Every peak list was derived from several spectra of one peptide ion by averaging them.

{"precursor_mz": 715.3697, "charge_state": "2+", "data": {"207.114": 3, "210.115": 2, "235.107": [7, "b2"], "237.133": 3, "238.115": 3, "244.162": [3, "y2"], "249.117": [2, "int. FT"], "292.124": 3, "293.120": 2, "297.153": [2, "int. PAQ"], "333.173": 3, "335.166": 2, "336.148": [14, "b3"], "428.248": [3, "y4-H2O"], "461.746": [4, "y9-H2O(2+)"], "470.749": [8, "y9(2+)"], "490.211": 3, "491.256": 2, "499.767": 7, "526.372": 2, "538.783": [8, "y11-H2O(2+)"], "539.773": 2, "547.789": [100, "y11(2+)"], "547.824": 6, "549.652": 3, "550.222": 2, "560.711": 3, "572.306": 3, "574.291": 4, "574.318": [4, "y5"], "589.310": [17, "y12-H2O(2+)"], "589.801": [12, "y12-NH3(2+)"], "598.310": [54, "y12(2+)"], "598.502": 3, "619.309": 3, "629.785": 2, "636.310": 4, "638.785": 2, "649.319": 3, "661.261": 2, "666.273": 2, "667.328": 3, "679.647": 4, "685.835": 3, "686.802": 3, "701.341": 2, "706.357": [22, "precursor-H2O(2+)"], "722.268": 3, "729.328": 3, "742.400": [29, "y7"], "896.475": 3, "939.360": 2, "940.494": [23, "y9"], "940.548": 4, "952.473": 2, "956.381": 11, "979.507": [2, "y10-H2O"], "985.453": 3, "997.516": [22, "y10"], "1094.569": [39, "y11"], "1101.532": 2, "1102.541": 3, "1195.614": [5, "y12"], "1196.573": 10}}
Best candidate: SFTPGPTPAQTTPK (99%)
PTMs: none; Theoretical neutral mass: 1428.7249 Da; Explained intensity: 73%

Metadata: Sample organism: Zea mays. Method used for fragmentation: CID.